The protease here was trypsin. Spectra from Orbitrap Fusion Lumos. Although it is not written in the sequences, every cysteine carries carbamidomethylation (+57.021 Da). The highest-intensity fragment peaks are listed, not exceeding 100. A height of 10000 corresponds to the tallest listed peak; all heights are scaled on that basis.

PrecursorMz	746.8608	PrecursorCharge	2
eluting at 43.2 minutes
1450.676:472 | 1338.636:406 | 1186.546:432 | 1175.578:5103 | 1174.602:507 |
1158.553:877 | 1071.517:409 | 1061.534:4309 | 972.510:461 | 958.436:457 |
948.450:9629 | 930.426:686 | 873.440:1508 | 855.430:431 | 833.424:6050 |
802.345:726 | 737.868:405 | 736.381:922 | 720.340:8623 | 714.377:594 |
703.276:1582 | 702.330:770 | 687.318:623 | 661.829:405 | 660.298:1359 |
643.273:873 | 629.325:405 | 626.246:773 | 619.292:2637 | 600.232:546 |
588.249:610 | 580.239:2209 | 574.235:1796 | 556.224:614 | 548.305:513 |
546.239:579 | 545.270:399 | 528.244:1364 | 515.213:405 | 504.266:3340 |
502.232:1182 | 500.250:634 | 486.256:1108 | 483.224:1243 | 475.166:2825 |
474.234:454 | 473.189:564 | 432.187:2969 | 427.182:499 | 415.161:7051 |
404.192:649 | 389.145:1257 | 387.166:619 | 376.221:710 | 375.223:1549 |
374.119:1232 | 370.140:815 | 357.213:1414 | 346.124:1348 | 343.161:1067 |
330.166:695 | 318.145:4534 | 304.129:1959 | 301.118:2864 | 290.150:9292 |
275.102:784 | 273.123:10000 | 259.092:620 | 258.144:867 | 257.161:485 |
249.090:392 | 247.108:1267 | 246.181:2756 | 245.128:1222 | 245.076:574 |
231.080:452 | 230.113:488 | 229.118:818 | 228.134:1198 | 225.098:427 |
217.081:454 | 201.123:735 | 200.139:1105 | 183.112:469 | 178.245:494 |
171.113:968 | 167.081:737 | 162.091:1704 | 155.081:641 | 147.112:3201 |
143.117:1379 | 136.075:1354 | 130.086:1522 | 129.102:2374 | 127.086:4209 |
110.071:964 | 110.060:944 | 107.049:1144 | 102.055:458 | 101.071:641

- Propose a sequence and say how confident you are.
  (+26.02)-QYNLDITDEEVK (confidence 0.90)

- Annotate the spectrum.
  immonium Q: 101.071
immonium E: 102.055
a1: 127.086
y1-H2O: 129.102
y1-NH3: 130.086
immonium Y: 136.075
y1: 147.112
b1: 155.081
internal-NL-CO: 200.139
internal-LD-CO: 201.123
internal-TD: 217.081
internal-NL: 228.134
internal-LD: 229.118
internal-DE: 245.076
y2: 246.181
internal-EE: 259.092
a2: 290.150
b2-NH3: 301.118
b2: 318.145
internal-DIT: 330.166
internal-NLD: 343.161
internal-TDE: 346.124
y3-H2O: 357.213
internal-DEE: 374.119
y3: 375.223
a3: 404.192
b3-NH3: 415.161
b3: 432.187
internal-DEEV: 473.189
internal-TDEE: 475.166
y4-H2O: 486.256
y4: 504.266
b4-NH3: 528.244
b4: 545.270
y5: 619.292
b5-NH3: 643.273
b5: 660.298
y6-H2O: 702.330
y6: 720.340
y7: 833.424
y8: 948.450
y9: 1061.534
y10-NH3: 1158.553
y10: 1175.578
y11: 1338.636

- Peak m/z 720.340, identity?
  The ion observed at m/z 720.340 is y6. It represents the last 6 residues (TDEEVK), charge 1+.

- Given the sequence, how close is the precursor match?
  The computed m/z is 746.8619; the error is therefore -1.5 ppm.

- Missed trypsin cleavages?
  Missed sites: 0.

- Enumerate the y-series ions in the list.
  y1, y2, y3, y4, y5, y6, y7, y8, y9, y10 and y11.